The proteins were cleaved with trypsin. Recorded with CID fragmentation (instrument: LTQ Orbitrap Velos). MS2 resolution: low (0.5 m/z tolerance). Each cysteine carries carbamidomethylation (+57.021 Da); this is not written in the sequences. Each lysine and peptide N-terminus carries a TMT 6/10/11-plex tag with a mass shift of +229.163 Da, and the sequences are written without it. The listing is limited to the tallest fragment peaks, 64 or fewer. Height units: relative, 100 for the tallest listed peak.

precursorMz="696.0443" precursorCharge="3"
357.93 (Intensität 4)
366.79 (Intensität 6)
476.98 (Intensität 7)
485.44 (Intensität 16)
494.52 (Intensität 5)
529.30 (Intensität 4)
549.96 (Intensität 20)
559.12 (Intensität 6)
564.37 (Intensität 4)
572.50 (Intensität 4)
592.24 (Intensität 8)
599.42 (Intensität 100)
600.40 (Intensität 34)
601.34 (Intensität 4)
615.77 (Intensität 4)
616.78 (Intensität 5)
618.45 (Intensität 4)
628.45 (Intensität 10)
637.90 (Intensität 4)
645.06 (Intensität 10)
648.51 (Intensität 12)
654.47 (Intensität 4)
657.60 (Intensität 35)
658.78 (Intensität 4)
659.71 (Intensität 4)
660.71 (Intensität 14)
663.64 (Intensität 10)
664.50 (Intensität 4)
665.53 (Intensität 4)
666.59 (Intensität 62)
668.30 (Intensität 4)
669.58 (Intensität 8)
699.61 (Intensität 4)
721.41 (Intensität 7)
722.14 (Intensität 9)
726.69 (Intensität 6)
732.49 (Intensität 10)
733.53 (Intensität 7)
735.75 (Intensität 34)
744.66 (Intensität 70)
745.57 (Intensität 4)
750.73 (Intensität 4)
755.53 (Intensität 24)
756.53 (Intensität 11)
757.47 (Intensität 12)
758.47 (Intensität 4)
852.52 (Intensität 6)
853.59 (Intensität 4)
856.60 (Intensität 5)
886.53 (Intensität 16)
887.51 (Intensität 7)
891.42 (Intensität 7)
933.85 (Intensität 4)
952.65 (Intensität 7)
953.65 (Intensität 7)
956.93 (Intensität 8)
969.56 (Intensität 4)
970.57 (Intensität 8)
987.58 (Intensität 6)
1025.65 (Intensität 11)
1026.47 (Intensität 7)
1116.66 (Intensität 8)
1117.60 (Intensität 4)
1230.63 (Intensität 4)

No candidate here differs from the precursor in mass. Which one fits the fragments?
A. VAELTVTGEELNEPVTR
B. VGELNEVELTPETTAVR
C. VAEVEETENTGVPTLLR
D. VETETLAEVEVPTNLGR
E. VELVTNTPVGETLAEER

Which one? C, VAEVEETENTGVPTLLR.

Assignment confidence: secure
Annotated peaks:
599.42: y5
744.66: b12++
666.59: b10++
657.60: b10-H2O++
600.40: y5 13C
735.75: b12-H2O++
755.53: y7
549.96: b8-H2O++
886.53: b6
757.47: b5
756.53: y7 13C
628.45: b4
1116.66: b8
970.57: y9
952.65: y9-H2O
887.51: b6 13C
987.58: b7
856.60: y8
1230.63: b9
1117.60: b8 13C
529.30: b3
758.47: b5 13C
969.56: b7-H2O